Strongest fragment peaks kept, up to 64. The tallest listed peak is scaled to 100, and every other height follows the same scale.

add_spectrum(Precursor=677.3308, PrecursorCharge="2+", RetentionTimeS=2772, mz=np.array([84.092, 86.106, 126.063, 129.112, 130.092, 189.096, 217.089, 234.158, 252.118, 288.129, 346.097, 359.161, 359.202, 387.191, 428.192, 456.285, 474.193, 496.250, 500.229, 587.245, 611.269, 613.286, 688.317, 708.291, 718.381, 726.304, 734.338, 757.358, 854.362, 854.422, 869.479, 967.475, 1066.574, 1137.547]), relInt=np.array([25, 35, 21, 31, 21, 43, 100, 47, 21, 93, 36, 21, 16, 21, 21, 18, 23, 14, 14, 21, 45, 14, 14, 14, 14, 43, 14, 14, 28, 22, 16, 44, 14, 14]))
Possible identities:
- SEAVIKDDDFSK (0.99)
Modifications: none
Formula: C58H92N14O23
Bond coverage: 7 of 11
Residues whose order the peaks leave open: S1-E2, D9-K12
Fragment annotation: [(130.09, "y1-NH3"), (189.10, "a2"), (217.09, "b2"), (288.13, "b3"), (346.10, "DDD internal"), (359.16, "KDD internal"), (359.20, "a4"), (387.19, "b4"), (456.29, "VIKD internal"), (474.19, "KDDD internal"), (496.25, "y4"), (611.27, "y5"), (708.29, "y6-H2O"), (726.30, "y6"), (854.36, "y7"), (967.48, "y8"), (1066.57, "y9"), (1137.55, "y10")]

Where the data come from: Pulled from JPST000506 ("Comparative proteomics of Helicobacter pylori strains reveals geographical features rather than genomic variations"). The sample: organism: Helicobacter pylori. Digestion enzyme: trypsin.